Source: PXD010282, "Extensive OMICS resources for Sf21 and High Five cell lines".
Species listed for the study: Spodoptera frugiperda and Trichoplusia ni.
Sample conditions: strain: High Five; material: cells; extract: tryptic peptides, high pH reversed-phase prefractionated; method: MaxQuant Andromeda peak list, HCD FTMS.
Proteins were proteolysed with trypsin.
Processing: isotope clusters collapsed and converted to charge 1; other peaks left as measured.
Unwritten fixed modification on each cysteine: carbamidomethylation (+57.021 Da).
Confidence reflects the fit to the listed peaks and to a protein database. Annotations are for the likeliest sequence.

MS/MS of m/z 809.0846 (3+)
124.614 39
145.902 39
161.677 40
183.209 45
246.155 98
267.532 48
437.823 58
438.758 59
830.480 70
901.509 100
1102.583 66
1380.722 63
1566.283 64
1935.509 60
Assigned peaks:
m/z 246.155: y2 +AR
m/z 830.480: y8
m/z 901.509: y9 +A
m/z 438.758: b9^2
Candidate: HGLPATLSVMSETAEATAALLDAR (prob. 60%)